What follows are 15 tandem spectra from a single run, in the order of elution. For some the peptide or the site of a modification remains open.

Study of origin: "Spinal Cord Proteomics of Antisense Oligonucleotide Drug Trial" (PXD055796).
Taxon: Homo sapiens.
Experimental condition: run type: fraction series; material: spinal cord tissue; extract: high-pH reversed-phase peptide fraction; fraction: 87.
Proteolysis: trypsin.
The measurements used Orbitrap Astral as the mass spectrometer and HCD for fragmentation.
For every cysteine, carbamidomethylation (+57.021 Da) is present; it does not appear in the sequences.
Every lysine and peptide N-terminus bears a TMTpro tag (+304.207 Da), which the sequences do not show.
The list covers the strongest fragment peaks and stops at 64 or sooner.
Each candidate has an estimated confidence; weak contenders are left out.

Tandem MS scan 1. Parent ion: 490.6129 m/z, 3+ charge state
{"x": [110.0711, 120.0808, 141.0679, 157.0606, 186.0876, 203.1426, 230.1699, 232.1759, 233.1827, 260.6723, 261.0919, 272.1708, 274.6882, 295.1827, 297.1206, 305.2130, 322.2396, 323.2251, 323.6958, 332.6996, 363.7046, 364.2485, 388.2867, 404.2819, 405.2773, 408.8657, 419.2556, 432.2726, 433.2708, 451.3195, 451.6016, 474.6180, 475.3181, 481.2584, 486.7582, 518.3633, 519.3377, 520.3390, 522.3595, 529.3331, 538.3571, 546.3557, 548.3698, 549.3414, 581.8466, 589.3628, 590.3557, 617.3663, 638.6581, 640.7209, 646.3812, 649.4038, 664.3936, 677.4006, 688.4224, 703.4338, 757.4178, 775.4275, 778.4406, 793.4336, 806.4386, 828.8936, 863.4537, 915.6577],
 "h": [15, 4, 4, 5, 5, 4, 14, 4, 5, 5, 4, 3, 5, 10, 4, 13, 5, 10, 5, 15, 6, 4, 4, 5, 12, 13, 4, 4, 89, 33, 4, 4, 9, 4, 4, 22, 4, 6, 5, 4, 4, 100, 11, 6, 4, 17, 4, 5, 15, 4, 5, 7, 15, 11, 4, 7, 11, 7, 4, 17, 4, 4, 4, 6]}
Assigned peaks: int(SS[Dehydrated]) 157.0606; y2²⁺ 260.6723; y3-H2O²⁺ 295.1827; intact tag 305.2130; y4-H2O²⁺ 323.6958; y4²⁺ 332.6996; a1 405.2773; b1 433.2708; y1 451.3195; a2 518.3633; y2 520.3390; b2-NH3 529.3331; b2 546.3557; y3-H2O 589.3628; y4-H2O 646.3812; a3 649.4038; y4 664.3936; b3 677.4006; y5-H2O 775.4275; a4 778.4406; y5 793.4336; b4 806.4386; b5 863.4537
Best match: QLMEGSS[Dehydrated]K
Confidence: low, 55%
Could also be: QLMEGS[Dehydrated]SK - very low, 35%
Protein: 3-hydroxyisobutyryl-CoA hydrolase, mitochondrial (HIBCH, Q6NVY1); Observed mass: 1468.817 Da

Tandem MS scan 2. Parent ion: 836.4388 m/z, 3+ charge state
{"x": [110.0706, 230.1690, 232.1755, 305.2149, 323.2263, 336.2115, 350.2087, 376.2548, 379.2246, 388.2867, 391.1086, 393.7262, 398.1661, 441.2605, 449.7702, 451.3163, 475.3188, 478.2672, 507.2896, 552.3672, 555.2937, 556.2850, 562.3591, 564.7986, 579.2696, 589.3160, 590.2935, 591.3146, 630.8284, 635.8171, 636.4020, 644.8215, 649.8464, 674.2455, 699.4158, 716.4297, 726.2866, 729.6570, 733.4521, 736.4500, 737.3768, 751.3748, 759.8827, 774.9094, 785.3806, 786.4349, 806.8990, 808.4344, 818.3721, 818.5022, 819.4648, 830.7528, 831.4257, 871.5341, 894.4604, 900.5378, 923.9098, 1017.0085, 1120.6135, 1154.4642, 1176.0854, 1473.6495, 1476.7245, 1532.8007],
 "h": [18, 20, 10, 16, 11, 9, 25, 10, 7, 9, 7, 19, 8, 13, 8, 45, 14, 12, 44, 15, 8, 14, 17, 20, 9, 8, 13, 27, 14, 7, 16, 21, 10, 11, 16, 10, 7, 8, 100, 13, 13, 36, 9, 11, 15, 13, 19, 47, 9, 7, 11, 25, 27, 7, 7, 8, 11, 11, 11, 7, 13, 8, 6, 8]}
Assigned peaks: imm. H 110.0706; intact tag 305.2149; b4²⁺ 350.2087; b1 376.2548; b5²⁺ 393.7262; b6-H2O²⁺ 441.2605; y1 451.3163; b2 475.3188; b7²⁺ 507.2896; b8-NH3²⁺ 556.2850; b3 562.3591; b8²⁺ 564.7986; b9-H2O²⁺ 635.8171; y3 636.4020; b9²⁺ 644.8215; b4 699.4158; y4-NH3 716.4297; y4 733.4521; b11²⁺ 751.3748; b5 786.4349; prec-NH3³⁺ 830.7528; y15²⁺ 1017.0085; y7 1120.6135
Best match: AVSHSLNN[Deamidated]CVNCLPGQK
Confidence: high, 90%
Could also be: AVSHSLN[Deamidated]NCVNCLPGQK - very low, 10%
PTMs: deamidation on N8; Elemental formula: C93[13C]14H177N27[15N]4O33S2; Monoisotopic mass: 2506.2918 Da; Error: +1.1 ppm; Protein: Talin-2 (TLN2, Q9Y4G6); Observed mass: 2506.295 Da

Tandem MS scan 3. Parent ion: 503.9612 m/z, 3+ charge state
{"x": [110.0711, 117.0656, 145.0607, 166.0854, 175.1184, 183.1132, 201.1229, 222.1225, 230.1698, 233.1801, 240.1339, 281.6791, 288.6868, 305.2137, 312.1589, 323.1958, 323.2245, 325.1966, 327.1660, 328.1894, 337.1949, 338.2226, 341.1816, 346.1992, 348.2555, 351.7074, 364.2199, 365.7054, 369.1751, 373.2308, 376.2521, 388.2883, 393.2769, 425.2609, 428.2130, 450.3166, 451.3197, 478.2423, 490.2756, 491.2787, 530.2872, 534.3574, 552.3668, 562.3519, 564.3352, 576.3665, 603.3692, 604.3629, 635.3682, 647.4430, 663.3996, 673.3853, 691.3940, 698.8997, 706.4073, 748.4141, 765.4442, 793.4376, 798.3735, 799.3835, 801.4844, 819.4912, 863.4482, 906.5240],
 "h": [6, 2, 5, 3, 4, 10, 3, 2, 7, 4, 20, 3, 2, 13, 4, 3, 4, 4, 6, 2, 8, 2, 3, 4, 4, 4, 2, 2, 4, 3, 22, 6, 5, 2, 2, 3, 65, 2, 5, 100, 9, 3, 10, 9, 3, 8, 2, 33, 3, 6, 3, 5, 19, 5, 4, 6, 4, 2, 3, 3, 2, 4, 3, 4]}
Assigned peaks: int(SG-CO) 117.0656; int(SG) 145.0607; int(IS-H2O) 183.1132; int(IS) 201.1229; intact tag 305.2137; a1 348.2555; int(GN[Ammonia-loss]IT) 369.1751; b1 376.2521; y1 451.3197; b2 491.2787; y2-H2O 534.3574; y2 552.3668; a3 576.3665; b3 604.3629; y3-H2O 647.4430; a4 663.3996; b4-H2O 673.3853; b4 691.3940; b5 748.4141; y5-H2O 801.4844; y5 819.4912; y6 906.5240
Best match: ADISGN[Ammonia-loss]ITK
Confidence: moderate, 75%
Observed mass: 1508.862 Da

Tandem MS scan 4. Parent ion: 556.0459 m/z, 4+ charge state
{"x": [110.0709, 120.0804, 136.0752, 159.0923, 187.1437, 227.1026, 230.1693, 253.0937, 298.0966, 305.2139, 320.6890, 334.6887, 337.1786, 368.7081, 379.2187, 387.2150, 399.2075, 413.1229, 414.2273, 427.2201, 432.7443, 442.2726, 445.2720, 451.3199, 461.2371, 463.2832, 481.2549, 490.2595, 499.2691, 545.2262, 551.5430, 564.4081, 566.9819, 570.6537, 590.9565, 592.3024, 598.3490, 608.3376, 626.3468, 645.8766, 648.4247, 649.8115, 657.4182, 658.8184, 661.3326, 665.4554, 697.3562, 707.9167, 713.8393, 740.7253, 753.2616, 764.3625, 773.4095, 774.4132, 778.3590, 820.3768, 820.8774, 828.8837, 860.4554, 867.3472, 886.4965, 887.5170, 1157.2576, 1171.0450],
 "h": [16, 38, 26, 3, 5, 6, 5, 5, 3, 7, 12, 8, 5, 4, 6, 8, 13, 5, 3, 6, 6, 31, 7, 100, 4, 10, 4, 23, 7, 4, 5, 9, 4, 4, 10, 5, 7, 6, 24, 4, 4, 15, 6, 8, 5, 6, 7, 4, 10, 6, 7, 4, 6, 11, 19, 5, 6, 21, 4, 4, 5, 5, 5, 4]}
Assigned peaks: imm. H 110.0709; imm. F 120.0804; imm. Y 136.0752; int(HD) 253.0937; int(CH) 298.0966; intact tag 305.2139; int(CHD) 413.1229; b2-H2O 445.2720; y1 451.3199; b2 463.2832; prec-NH3⁴⁺ 551.5430; y2 564.4081; b7²⁺ 592.3024; a3 598.3490; b3-H2O 608.3376; b3 626.3468; y3-NH3 648.4247; b8²⁺ 649.8115; y3 665.4554; b9²⁺ 713.8393; prec³⁺ 740.7253; b4 773.4095; b4 M+1 774.4132; b10²⁺ 778.3590; b11-NH3²⁺ 820.3768; b11-NH3²⁺ M+1 820.8774; b11²⁺ 828.8837; b5 886.4965
Best match: ASYFICHDQETIK at M+1
Confidence: very high, 99%
PTMs: only the fixed ones; Elemental formula: C87[13C]14H156N20[15N]4O29S; Monoisotopic mass: 2219.1542 Da; Protein: Phosphopentomutase (PGM2, Q96G03); Observed mass: 2220.154 Da (M+1 peak)

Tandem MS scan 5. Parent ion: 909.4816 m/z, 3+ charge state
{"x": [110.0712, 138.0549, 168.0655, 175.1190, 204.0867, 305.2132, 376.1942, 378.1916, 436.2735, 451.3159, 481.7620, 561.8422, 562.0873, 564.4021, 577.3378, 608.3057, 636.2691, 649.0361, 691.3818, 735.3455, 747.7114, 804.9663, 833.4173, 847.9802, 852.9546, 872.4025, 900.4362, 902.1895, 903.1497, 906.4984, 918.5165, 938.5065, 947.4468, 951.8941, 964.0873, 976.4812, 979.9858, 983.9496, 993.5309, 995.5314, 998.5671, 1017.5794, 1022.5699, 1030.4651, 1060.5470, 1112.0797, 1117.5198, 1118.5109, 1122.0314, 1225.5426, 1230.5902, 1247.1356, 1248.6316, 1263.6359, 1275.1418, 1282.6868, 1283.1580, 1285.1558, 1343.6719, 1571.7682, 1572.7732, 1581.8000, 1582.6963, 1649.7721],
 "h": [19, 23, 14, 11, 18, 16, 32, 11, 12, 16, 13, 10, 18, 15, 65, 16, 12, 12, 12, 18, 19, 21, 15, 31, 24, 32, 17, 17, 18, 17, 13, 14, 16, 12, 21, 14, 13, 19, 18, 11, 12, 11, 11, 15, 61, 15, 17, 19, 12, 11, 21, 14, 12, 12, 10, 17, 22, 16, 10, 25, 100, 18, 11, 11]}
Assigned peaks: imm. H 110.0712; y1 175.1190; intact tag 305.2132; y4 376.1942; b5²⁺ 577.3378; y6 636.2691; b7²⁺ 691.3818; y7 735.3455; b10²⁺ 847.9802; y8 872.4025; prec-NH3³⁺ 903.1497; b12-NH3²⁺ 918.5165; b13²⁺ 995.5314; y10 1030.4651; y11 1117.5198; y12 1230.5902; b18²⁺ 1247.1356; y13 1343.6719; y15 1571.7682; y15 M+1 1572.7732
Best match: SVDKDPMLLSGTHVMEGSGR at M+2
Confidence: very high, 99%
PTMs: only the fixed ones; Elemental formula: C103[13C]14H196N28[15N]4O37S2; Monoisotopic mass: 2723.4232 Da; Protein: Plasma membrane calcium-transporting ATPase 2 (ATP2B2, Q01814); Observed mass: 2725.423 Da (M+2 peak)

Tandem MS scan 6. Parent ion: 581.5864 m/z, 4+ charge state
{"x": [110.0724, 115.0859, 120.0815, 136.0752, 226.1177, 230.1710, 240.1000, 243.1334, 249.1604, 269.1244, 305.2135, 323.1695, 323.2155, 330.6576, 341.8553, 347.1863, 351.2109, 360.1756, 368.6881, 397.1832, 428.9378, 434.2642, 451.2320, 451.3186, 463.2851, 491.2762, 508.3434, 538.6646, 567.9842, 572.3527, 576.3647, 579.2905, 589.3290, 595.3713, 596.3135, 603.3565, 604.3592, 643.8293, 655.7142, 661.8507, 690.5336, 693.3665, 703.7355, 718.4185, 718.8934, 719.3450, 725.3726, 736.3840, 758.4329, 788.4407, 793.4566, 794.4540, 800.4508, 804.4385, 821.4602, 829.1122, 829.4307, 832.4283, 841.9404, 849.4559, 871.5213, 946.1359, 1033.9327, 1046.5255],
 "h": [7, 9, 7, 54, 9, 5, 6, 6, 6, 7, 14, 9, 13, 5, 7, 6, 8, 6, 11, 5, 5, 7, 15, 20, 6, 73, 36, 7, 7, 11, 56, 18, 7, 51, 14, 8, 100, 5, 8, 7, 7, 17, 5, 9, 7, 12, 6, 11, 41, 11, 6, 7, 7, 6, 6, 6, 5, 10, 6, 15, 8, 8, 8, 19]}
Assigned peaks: imm. Y 136.0752; int(PQ) 226.1177; intact tag 305.2135; int(PPQ) 323.1695; int(PPQQ) 451.2320; y1 451.3186; a2 463.2851; b2 491.2762; y2 508.3434; a3 576.3647; y3 595.3713; b3 604.3592; b9-NH3²⁺ 661.8507; y4 758.4329; y5 871.5213
Best match: EGIPPQQQ[Deamidated]RLIYSGK
Confidence: very low, 30%
Could also be: EGIPPQQ[Deamidated]QRLIYSGK - very low, 30%; EGIPPQ[Deamidated]QQRLIYSGK - very low, 25%
Protein: Ubiquitin-like protein NEDD8 (NEDD8, Q15843); Observed mass: 2322.316 Da

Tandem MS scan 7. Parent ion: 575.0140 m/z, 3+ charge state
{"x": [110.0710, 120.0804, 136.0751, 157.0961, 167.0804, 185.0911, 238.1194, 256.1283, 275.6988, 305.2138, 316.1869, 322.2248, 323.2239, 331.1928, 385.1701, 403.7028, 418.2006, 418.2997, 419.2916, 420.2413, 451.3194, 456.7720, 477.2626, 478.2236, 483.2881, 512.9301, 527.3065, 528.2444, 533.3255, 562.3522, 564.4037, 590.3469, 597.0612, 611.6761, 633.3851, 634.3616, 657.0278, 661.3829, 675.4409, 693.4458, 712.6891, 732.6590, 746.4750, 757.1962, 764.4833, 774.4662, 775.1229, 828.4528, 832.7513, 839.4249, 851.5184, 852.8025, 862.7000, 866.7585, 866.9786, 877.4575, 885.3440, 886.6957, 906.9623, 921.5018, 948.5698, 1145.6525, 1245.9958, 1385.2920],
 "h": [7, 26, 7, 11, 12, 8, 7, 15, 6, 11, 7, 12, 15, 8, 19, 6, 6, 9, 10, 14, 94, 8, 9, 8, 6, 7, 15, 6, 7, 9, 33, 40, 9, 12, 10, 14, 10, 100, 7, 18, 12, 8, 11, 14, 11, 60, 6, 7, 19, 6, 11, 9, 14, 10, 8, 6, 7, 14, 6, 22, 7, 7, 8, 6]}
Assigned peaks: int(PS-CO) 157.0961; int(PS-H2O) 167.0804; int(PS) 185.0911; int(PSA-H2O) 238.1194; int(PSA) 256.1283; intact tag 305.2138; int(PSAE) 385.1701; b1 420.2413; y1 451.3194; b2 477.2626; a3 562.3522; y2 564.4037; b3 590.3469; a4 633.3851; b4 661.3829; y3-H2O 675.4409; y3 693.4458; y4-H2O 746.4750; y4 764.4833; b5 774.4662; y5 851.5184; y6 948.5698
Best match: DGLALPSAELK at M+1
Confidence: very high, 99%
PTMs: only the fixed ones; Elemental formula: C65[13C]14H134N14[15N]4O23; Monoisotopic mass: 1721.0220 Da; Protein: Collagen alpha-3(VI) chain (COL6A3, P12111); Observed mass: 1722.020 Da (M+1 peak)

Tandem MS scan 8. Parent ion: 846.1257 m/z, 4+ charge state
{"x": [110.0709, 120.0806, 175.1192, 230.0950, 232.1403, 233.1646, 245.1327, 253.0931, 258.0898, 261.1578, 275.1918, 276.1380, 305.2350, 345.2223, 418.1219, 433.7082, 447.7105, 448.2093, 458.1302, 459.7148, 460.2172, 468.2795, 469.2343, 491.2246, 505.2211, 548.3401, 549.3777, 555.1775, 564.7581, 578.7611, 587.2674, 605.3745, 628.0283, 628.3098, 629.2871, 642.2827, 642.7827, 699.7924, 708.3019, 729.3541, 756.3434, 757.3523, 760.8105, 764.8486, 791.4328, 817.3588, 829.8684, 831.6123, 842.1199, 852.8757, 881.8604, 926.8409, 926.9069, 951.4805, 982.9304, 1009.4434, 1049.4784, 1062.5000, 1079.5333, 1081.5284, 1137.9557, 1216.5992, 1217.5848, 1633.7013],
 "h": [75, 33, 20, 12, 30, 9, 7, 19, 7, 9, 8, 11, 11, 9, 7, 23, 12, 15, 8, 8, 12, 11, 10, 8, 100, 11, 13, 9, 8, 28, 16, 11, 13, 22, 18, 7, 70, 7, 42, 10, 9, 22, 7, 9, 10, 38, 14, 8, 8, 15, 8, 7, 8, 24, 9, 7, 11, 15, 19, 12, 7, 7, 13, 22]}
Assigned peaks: imm. H 110.0709; imm. F 120.0806; y1 175.1192; int(PC-CO) 230.0950; y2 232.1403; int(LF-CO) 233.1646; int(ML) 245.1327; int(HD) 253.0931; int(PC) 258.0898; int(LF) 261.1578; y3 345.2223; int(PCC) 418.1219; b4²⁺ 447.7105; b4²⁺ M+1 448.2093; int(CCH) 458.1302; b1 468.2795; b5²⁺ 505.2211; int(PCCH) 555.1775; b6²⁺ 578.7611; y5 605.3745; b2 628.3098; b7²⁺ 642.7827; b8-NH3²⁺ 699.7924; b8²⁺ 708.3019; a3 729.3541; b9-NH3²⁺ 756.3434; b3 757.3523; b9²⁺ 764.8486; y7 791.4328; y13²⁺ 817.3588; b10-NH3²⁺ 829.8684; y14²⁺ 852.8757; y8 951.4805; b5 1009.4434; y9-NH3 1062.5000; y9 1079.5333; y10 1216.5992; y13 1633.7013
Best match: YCEHDFQMLFAPCCHQCGEFIIGR at M+2
Confidence: very high, 99%
PTMs: only the fixed ones; Elemental formula: C141[13C]7H216N38[15N]2O41S5; Monoisotopic mass: 3378.4826 Da; Observed mass: 3380.474 Da (M+2 peak)

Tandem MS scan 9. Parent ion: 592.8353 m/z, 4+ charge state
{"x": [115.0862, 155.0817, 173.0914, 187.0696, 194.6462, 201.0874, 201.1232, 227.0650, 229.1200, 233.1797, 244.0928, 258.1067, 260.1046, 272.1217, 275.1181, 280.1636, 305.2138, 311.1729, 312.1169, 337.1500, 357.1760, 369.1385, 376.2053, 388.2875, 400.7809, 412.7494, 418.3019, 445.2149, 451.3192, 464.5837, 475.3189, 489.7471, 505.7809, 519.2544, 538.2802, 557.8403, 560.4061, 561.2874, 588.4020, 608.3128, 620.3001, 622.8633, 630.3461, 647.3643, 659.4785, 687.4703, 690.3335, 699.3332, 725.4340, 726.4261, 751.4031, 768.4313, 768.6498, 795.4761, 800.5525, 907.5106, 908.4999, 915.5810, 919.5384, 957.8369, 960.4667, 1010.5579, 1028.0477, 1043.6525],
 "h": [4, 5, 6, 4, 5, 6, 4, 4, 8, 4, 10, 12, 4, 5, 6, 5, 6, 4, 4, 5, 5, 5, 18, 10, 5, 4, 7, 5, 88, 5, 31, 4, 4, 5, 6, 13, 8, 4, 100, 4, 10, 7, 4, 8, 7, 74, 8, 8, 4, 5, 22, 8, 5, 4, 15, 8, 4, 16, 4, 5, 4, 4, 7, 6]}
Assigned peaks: int(Q[Deamidated]A-CO) 173.0914; int(EG) 187.0696; int(Q[Deamidated]A) 201.0874; int(LD-CO) 201.1232; int(LD) 229.1200; int(AEG) 258.1067; int(VC) 260.1046; int(AEA) 272.1217; intact tag 305.2138; int(AEGV) 357.1760; b1 418.3019; y1 451.3192; b2 475.3189; a3 560.4061; b3 588.4020; a4 659.4785; b4 687.4703; b5 800.5525; b6 915.5810
Best match: LGLVLDQ[Deamidated]AEAEGVCRK at M+1
Confidence: moderate, 80%
Could also be: LGLVLDQAEAEGVCRK at M+2 - very low, 10%
Protein: Calcyphosin (CAPS, Q13938); Observed mass: 2367.312 Da (M+1 peak)

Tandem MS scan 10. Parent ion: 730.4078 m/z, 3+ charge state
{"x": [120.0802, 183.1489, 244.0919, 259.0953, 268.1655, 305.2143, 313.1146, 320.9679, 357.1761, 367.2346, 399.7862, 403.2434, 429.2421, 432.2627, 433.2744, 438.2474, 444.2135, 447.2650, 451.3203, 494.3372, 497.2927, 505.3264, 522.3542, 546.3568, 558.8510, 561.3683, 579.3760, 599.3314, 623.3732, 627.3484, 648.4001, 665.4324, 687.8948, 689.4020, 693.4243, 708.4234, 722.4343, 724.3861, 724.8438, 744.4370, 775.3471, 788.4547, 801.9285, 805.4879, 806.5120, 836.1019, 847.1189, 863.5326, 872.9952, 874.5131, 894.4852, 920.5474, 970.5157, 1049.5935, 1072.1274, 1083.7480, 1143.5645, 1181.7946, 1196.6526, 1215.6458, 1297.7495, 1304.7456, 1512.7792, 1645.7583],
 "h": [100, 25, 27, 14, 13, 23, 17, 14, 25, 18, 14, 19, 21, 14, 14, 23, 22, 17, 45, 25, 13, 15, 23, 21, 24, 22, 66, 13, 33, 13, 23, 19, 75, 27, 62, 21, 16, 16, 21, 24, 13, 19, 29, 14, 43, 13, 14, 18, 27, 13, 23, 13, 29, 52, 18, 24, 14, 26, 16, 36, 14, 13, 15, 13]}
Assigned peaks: imm. F 120.0802; int(GGE) 244.0919; intact tag 305.2143; int(IGGE) 357.1761; b1 433.2744; y1 451.3203; y2-NH3 505.3264; y2 522.3542; b2 546.3568; y3-H2O 561.3683; y3 579.3760; a3 665.4324; b3 693.4243; y4 708.4234; b4 806.5120; b5 863.5326; y6 894.4852; b6 920.5474; b7 1049.5935; b8 1196.6526
Best match: QLFIGGEFVDAEGAK
Confidence: very high, 99%
PTMs: only the fixed ones; Elemental formula: C88[13C]14H159N19[15N]4O29; Monoisotopic mass: 2188.2025 Da; Error: -0.4 ppm; Protein: Cytosolic 10-formyltetrahydrofolate dehydrogenase (ALDH1L1, O75891); Observed mass: 2188.202 Da

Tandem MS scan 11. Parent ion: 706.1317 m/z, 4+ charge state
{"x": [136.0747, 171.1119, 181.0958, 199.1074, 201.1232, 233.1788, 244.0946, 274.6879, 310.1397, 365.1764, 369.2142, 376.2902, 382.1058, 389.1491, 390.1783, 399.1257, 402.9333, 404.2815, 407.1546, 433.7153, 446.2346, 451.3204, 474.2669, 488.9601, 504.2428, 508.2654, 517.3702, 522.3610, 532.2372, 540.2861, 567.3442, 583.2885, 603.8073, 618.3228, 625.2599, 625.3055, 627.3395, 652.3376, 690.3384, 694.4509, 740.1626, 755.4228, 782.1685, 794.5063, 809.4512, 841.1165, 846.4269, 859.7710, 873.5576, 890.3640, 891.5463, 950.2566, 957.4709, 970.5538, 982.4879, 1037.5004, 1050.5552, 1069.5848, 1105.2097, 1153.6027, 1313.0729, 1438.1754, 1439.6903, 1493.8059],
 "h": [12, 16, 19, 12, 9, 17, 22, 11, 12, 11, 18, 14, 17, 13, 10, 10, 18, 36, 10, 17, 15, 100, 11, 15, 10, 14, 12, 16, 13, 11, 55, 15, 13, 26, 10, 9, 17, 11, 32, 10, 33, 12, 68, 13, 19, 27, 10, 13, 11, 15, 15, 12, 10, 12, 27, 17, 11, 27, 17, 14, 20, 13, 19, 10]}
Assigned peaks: imm. Y 136.0747; a1 376.2902; b1 404.2815; y1 451.3204; b2 567.3442; y5 891.5463; b5 982.4879
Best match: VYWNDGLDQ[Deamidated]YRLTPTELK at M+1
Confidence: low, 50%
Could also be: VYWN[Deamidated]DGLDQYRLTPTELK at M+1 - very low, 15%
Observed mass: 2820.498 Da (M+1 peak)

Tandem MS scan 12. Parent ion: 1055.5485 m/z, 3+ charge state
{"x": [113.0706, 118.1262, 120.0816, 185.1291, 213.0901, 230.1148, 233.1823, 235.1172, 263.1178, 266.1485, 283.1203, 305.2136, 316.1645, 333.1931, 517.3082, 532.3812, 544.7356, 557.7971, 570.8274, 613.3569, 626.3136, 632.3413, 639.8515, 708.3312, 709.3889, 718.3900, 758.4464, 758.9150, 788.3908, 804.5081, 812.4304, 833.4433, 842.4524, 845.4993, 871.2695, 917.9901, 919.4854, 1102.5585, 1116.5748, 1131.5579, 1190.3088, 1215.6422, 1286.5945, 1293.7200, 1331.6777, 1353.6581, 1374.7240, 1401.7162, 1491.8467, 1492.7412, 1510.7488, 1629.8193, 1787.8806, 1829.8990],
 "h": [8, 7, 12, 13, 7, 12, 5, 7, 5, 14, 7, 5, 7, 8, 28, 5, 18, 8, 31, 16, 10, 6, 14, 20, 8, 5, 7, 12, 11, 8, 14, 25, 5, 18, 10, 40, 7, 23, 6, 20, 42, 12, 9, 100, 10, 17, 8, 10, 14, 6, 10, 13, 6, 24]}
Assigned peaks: imm. F 120.0816; int(AGT) 230.1148; intact tag 305.2136; y3-NH3 316.1645; y3 333.1931; y5 517.3082; y6 632.3413; b7-H2O²⁺ 709.3889; b7²⁺ 718.3900; b8-H2O²⁺ 758.9150; b9²⁺ 833.4433; y10 1102.5585; y11 1215.6422; y15 1629.8193; y17 1829.8990
Best match: DFYKN[Deamidated]GTVMAPDLPEMLDLAGTR at M+1
Confidence: moderate, 75%
Observed mass: 3163.624 Da (M+1 peak)

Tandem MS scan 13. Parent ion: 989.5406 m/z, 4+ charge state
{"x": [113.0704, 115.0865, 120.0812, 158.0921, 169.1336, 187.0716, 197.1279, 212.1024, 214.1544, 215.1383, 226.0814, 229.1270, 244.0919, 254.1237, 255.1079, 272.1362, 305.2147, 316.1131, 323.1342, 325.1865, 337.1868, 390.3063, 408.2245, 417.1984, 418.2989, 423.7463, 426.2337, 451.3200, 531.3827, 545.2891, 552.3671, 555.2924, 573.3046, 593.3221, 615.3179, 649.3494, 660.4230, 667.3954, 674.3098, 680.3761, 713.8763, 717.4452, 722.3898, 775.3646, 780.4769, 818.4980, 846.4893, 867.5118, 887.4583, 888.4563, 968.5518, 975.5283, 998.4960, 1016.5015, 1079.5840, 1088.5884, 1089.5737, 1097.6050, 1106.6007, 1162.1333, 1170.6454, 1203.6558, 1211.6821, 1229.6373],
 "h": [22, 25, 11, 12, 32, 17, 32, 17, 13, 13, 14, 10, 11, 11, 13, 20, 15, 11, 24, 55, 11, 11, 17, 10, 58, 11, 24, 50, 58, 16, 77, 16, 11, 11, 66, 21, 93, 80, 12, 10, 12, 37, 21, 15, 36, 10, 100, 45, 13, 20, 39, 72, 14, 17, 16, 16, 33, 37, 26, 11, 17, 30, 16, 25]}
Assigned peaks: imm. F 120.0812; int(PV-CO) 169.1336; int(EG) 187.0716; int(PV) 197.1279; int(IT) 215.1383; int(EN-H2O) 226.0814; int(EN) 244.0919; intact tag 305.2147; int(EGE) 316.1131; int(PVQ) 325.1865; a1 390.3063; int(TSLD) 417.1984; b1 418.2989; int(PVQT) 426.2337; y1 451.3200; b2 531.3827; y2 552.3671; int(PVQTF) 573.3046; b3 660.4230; y3 667.3954; b4 717.4452; y4 780.4769; a5 818.4980; b5 846.4893; y5 867.5118; y6 968.5518; b6 975.5283; y7-H2O 1079.5840; b7 1089.5737; y7 1097.6050
Best match: LLEGEENRITIPVQTFSN[Deamidated]LQIRETSLDTK at M+1
Confidence: very low, 35%
Could also be: LLEGEEN[Deamidated]RITIPVQTFSNLQIRETSLDTK at M+1 - very low, 15%; LLEGEENRITIPVQ[Deamidated]TFSNLQIRETSLDTK at M+1 - very low, 15%; LLEGEENRITIPVQTFSNLQIRETSLDTK at M+2 - very low, 15%
Observed mass: 3954.133 Da (M+1 peak)

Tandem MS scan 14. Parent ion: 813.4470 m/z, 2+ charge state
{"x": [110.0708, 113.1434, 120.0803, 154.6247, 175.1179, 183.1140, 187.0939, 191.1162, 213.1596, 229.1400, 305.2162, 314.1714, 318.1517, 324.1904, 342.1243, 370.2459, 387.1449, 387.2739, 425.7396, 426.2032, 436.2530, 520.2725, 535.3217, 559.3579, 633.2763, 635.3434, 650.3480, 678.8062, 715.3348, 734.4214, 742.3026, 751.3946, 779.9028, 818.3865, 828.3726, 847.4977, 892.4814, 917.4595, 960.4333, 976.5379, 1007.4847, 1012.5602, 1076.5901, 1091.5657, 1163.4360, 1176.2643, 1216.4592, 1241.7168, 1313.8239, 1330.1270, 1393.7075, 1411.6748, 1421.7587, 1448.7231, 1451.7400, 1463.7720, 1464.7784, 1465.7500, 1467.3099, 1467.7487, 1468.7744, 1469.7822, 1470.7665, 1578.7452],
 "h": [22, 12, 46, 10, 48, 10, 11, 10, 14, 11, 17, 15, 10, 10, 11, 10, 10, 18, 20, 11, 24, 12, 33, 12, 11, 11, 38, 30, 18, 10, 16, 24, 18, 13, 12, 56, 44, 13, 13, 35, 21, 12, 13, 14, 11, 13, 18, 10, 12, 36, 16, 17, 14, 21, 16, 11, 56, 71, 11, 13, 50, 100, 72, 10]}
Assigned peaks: imm. F 120.0803; y1 175.1179; int(AEI) 314.1714; y3-NH3 370.2459; y3 387.2739; b1 436.2530; b2 535.3217; b3 650.3480; y6 734.4214; y7 847.4977; b5 892.4814; y8 976.5379; y9 1091.5657
Best match: MVDELFAEIVR
Confidence: very high, 99%
PTMs: only the fixed ones; Elemental formula: C67[13C]7H121N15[15N]2O21S; Monoisotopic mass: 1624.8819 Da; Error: -1.5 ppm; Observed mass: 1624.879 Da

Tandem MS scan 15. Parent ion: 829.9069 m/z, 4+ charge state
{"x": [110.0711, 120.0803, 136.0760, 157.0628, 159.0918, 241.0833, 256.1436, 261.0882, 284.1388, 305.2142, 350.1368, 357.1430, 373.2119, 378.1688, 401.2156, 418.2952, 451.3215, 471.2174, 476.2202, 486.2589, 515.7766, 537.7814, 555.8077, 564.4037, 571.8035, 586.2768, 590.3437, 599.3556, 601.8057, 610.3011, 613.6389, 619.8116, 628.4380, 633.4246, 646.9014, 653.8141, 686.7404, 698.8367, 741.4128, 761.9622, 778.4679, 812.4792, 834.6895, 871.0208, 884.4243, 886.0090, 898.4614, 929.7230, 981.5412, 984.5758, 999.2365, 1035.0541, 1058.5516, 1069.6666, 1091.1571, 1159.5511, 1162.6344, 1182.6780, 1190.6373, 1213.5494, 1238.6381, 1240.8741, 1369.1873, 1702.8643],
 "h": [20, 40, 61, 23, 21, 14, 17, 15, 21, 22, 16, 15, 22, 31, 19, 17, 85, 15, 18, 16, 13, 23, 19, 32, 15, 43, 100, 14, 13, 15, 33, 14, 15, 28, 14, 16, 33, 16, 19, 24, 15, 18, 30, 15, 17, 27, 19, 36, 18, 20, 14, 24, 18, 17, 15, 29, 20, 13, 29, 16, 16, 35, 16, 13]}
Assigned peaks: imm. Y 136.0760; imm. W 159.0918; intact tag 305.2142; int(YDA) 350.1368; int(DVY) 378.1688; y1 451.3215; y2 564.4037; b3 590.3437; y6 984.5758
Best match: VADPWGGSYMMECLTNDVYDAALK at M+2
Confidence: low, 60%
Observed mass: 3315.598 Da (M+2 peak)